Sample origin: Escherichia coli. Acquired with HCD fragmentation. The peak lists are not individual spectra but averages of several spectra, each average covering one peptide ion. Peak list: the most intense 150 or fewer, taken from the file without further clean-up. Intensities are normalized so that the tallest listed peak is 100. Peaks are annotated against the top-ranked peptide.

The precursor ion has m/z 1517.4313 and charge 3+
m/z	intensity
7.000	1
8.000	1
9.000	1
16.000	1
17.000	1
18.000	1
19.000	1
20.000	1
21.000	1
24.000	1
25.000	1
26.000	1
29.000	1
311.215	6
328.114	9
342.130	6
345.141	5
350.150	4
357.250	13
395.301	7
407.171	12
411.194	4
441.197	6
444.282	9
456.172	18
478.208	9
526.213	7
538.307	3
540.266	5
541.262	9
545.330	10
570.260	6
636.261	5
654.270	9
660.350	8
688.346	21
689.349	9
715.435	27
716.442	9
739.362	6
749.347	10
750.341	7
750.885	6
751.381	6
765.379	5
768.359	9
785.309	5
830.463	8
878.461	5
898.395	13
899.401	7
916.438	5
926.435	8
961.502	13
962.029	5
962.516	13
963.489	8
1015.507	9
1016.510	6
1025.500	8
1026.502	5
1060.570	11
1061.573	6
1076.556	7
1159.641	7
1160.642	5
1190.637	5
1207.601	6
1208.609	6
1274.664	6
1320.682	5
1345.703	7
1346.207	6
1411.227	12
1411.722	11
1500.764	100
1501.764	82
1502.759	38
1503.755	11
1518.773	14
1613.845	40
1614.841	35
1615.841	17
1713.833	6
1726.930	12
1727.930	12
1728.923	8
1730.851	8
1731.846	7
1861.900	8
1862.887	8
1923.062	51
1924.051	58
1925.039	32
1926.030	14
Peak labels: y14 at 1500.764, y14 iso1 at 1501.764, y18 iso1 at 1924.051, y18 at 1923.062, y15 at 1613.845, y14 iso2 at 1502.759, y15 iso1 at 1614.841, y18 iso2 at 1925.039, y7 at 715.435, b6 at 688.346, int(PDDQ) at 456.172, y15 iso2 at 1615.841, y18 iso3 at 1926.030, y9 at 961.502, y3 at 357.250, y9 iso1 at 962.516, y16 at 1726.930, y16 iso1 at 1727.930, b3 at 407.171, y14 iso3 at 1503.755, y10 at 1060.570, y5 at 545.330, int(PDD) at 328.114, int(PTPDDQ) at 654.270, y4 at 444.282, b4 at 478.208, y7 iso1 at 716.442, b9 at 1015.507, b6 iso1 at 689.349, b17 iso1 at 1862.887, y8 at 830.463, b17 at 1861.900, y16 iso2 at 1728.923, a6 at 660.350, b16 at 1730.851, y11 at 1159.641, b16 iso1 at 1731.846, int(PTPDD) at 526.213, int(PEDV) at 441.197, int(PED) at 342.130, y14++ at 750.885, y10 iso1 at 1061.573, y12 at 1274.664, y14++ iso1 at 751.381, b9 iso1 at 1016.510, y18++ at 962.029, int(PEDVV) at 540.266, y11 iso1 at 1160.642, b8 at 916.438, b2 at 350.150, int(PTPD) at 411.194, int(PIPMV) at 538.307
Call: YWGAPIPMVTLEDGTVMPTPDDQLPVILPEDVVMDGITSPIK, confident, 99%
Modifications: none | Matched intensity: 79% | Bond coverage: 21 of 41 | From protein: Leucine--tRNA ligase (leuS, P07813)